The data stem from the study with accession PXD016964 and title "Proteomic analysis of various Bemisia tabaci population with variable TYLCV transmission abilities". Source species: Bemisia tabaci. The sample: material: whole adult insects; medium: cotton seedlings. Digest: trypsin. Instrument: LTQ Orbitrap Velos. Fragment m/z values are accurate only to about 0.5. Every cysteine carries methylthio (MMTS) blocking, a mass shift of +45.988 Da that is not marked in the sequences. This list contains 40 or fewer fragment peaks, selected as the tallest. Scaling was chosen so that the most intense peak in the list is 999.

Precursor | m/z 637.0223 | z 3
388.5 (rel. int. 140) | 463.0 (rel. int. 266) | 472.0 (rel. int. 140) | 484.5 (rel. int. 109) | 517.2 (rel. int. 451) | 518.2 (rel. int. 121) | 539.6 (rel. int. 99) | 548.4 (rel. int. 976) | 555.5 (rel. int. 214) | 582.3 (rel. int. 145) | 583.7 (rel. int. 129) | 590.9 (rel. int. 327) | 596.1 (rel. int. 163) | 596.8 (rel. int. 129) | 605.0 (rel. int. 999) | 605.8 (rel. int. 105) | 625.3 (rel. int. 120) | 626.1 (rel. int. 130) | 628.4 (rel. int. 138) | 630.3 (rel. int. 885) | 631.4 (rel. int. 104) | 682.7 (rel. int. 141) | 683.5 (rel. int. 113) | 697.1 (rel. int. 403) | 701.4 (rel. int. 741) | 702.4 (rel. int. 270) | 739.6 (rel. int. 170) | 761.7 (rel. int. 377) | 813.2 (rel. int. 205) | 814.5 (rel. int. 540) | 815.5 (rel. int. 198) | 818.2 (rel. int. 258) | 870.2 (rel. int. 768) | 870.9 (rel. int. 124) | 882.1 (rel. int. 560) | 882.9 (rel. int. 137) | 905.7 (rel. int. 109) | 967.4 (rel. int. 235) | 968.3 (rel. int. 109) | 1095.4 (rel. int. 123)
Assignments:
y8²⁺: 472.0
b9²⁺: 484.5
y4: 517.2
y4 M+1: 518.2
b10²⁺: 548.4
b11²⁺: 605.0
y5: 630.3
y5 M+1: 631.4
y12²⁺: 682.7
b13²⁺: 697.1
y6: 701.4
y6 M+1: 702.4
y13²⁺: 739.6
b14²⁺: 761.7
y14²⁺: 813.2
y7: 814.5
y7 M+1: 815.5
b15²⁺: 818.2
y15²⁺: 870.2
b16²⁺: 882.1
y16²⁺: 905.7
b9: 967.4
b9 M+1: 968.3
b10: 1095.4
Rank 1: VANFIHEGVQLALEIQK, 99%
Modified residues: none
Theoretical neutral mass: 1908.0469 Da
Matched intensity: 78%
Cleavages seen: 13 of 16
From protein: Serine hydroxymethyltransferase (BEMITA_LOCUS12889, A0A7S5HGG8)
Protein positions: 413-429